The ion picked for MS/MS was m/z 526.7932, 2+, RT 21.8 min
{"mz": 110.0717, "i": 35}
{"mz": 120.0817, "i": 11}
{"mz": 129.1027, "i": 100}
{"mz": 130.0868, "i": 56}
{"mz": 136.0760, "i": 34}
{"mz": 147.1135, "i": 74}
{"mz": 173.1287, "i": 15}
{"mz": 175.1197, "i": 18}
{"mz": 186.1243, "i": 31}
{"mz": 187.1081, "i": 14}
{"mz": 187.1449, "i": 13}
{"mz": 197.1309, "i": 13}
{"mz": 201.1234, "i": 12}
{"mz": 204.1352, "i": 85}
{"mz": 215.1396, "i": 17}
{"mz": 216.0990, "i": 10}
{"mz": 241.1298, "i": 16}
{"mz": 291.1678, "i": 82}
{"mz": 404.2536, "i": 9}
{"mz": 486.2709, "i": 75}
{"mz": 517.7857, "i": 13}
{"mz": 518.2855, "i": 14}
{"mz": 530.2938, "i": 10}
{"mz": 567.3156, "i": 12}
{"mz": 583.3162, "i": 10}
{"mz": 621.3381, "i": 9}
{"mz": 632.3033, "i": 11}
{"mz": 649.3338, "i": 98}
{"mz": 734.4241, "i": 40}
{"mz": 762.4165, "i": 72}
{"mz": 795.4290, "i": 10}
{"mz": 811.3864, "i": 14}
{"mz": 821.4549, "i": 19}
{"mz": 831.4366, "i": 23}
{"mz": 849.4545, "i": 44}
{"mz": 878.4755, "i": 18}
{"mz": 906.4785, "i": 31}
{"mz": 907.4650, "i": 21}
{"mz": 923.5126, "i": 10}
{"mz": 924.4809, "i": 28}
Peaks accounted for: y1-H2O at 129.1027 | y1-NH3 at 130.0868 | imm Y at 136.0760 | y1 at 147.1135 | int LS-CO at 173.1287 | y2-H2O at 186.1243 | y2-NH3 at 187.1081 | int LS at 201.1234 | y2 at 204.1352 | b2-NH3 at 241.1298 | y3 at 291.1678 | y4 at 404.2536 | b4 at 486.2709 | precursor-H2O^2+ at 517.7857 | precursor-NH3^2+ at 518.2855 | y5 at 567.3156 | a5 at 621.3381 | b5-NH3 at 632.3033 | b5 at 649.3338 | a6 at 734.4241 | b6 at 762.4165 | y7 at 795.4290 | a7 at 821.4549 | b7-H2O at 831.4366 | b7 at 849.4545 | a8 at 878.4755 | b8 at 906.4785
Ranking:
1. TRLDYLSGK (prob. 0.99)
Chemical formula: C46H77N13O15
Monoisotopic mass: 1051.5662 Da
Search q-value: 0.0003
Protein match: Mitochondrial escape protein 2 (YME2, P32843)
Organism: Saccharomyces cerevisiae
Neutral mass: 1051.572 Da
Stretches of unproven order: T1-R2, L3-D4

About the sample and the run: The sample was sourced from Saccharomyces cerevisiae. Sample details: material: mitochondria; genotype: fmp40 deletion; method: Orbitrap Exploris 480, DDA positive mode. The digestion used trypsin. Dissociation method: HCD.